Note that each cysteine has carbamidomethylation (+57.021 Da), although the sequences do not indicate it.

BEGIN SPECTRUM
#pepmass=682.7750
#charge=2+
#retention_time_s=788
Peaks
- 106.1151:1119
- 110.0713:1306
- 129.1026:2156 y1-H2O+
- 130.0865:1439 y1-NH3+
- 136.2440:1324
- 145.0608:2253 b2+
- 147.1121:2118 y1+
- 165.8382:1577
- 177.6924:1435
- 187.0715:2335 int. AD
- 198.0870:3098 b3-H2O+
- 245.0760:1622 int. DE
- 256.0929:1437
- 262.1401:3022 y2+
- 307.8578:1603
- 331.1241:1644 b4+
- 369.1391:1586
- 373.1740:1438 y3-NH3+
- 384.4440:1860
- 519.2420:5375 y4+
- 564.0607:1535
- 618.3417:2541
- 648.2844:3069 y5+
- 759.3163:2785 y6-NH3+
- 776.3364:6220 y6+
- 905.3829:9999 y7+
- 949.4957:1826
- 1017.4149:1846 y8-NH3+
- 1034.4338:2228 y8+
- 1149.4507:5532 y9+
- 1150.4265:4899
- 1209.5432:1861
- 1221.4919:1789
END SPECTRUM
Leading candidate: GSADEEQEEQDK
Confidence in the match: 0.99
Mods: none
Chemical formula: C52H81N15O28
Theoretical neutral mass: 1363.5375 Da
Cleavages seen: 9 of 11
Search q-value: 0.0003
Source protein: PIN/TRAM domain-containing protein (PV946_20025, A0A9Q3LKN7)
Protein positions: 154-165
Taxon: Bacillus amyloliquefaciens
Precursor neutral mass: 1363.535 Da

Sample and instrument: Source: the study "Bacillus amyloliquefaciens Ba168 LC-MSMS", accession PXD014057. The specimen is from Bacillus amyloliquefaciens. Recorded for this sample: strain: Ba168 (CGMCC 6462); material: culture supernatant proteins; medium: inorganic nitrogen medium (glucose, ammonium sulfate); time: 72 h; extract: ammonium sulfate precipitate, tryptic digest. Proteolysis: trypsin. Source instrument: Q Exactive.